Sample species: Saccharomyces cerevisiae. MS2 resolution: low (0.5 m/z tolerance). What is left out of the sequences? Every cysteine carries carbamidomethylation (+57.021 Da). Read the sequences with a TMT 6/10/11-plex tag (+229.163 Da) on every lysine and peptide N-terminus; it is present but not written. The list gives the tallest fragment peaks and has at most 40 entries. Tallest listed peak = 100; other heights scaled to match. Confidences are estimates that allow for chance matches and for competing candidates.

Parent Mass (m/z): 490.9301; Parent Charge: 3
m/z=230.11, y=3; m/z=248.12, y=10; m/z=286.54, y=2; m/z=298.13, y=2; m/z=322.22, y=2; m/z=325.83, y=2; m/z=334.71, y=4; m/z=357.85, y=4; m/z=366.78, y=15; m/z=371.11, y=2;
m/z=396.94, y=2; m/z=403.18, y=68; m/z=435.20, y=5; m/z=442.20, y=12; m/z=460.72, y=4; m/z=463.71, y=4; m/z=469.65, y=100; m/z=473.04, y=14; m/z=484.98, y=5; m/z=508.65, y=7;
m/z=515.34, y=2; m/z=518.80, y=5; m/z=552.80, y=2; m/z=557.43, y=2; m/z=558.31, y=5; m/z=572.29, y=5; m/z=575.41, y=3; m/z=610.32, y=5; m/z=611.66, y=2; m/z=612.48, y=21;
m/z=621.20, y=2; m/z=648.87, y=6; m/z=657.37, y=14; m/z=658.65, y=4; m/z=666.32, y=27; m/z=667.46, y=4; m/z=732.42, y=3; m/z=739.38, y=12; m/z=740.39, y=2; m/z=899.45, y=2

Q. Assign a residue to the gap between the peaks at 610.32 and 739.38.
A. Here the gap is 129.06, a match for glutamate (E) with its residue mass of 129.04.

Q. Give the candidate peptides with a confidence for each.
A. LVPAECHLM[Oxidation]R - 0.99

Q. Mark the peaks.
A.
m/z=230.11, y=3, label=?; m/z=248.12, y=10, label=?; m/z=286.54, y=2, label=?; m/z=298.13, y=2, label=?; m/z=322.22, y=2, label=?; m/z=325.83, y=2, label=?; m/z=334.71, y=4, label=?; m/z=357.85, y=4, label=?; m/z=366.78, y=15, label=y5 2+; m/z=371.11, y=2, label=?;
m/z=396.94, y=2, label=?; m/z=403.18, y=68, label=?; m/z=435.20, y=5, label=y3; m/z=442.20, y=12, label=b2; m/z=460.72, y=4, label=?; m/z=463.71, y=4, label=?; m/z=469.65, y=100, label=?; m/z=473.04, y=14, label=?; m/z=484.98, y=5, label=?; m/z=508.65, y=7, label=?;
m/z=515.34, y=2, label=?; m/z=518.80, y=5, label=b7 2+; m/z=552.80, y=2, label=?; m/z=557.43, y=2, label=?; m/z=558.31, y=5, label=?; m/z=572.29, y=5, label=y4; m/z=575.41, y=3, label=b8 2+; m/z=610.32, y=5, label=b4; m/z=611.66, y=2, label=?; m/z=612.48, y=21, label=?;
m/z=621.20, y=2, label=?; m/z=648.87, y=6, label=b9 2+; m/z=657.37, y=14, label=?; m/z=658.65, y=4, label=?; m/z=666.32, y=27, label=?; m/z=667.46, y=4, label=?; m/z=732.42, y=3, label=?; m/z=739.38, y=12, label=b5; m/z=740.39, y=2, label=b5 isotope; m/z=899.45, y=2, label=b6

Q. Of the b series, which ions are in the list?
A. b2, b4, b5, b6, b7, b8 and b9.

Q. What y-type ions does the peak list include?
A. y3, y4 and y5.

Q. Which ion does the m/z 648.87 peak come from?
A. The peak at m/z 648.87 is the ion b9 2+, which here means the first 9 residues (LVPAECHLM), charge 2+.